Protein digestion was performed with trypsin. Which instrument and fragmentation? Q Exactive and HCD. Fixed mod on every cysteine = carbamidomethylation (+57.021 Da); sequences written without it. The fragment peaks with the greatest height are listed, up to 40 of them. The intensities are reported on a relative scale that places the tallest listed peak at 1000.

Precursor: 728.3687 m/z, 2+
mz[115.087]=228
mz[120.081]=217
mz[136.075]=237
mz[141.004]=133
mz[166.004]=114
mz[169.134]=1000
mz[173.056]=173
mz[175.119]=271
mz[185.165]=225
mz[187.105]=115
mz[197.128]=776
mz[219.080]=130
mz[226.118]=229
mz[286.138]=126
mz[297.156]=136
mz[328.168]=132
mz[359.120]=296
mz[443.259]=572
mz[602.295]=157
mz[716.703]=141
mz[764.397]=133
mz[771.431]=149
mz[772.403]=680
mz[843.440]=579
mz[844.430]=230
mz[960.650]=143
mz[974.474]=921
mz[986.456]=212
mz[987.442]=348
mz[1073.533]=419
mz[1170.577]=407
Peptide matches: {"GDLPVMAGLYYTR": "99%"}
PTMs: none
Chemical formula: C66H102N16O19S
Theoretical neutral mass: 1454.7228 Da
Explained intensity: 61%
Bonds covered: 8 of 12
Observed mass: 1454.723 Da
Stretches of unproven order: G1-D2, G8-L9, Y10-T12
Fragment assignments: 136.075 -> Y immonium | 169.134 -> int PV-CO | 173.056 -> b2 | 175.119 -> y1 | 197.128 -> int PV | 286.138 -> b3 | 328.168 -> int PVM | 602.295 -> y4 | 772.403 -> y6 | 843.440 -> y7 | 974.474 -> y8 | 1073.533 -> y9 | 1170.577 -> y10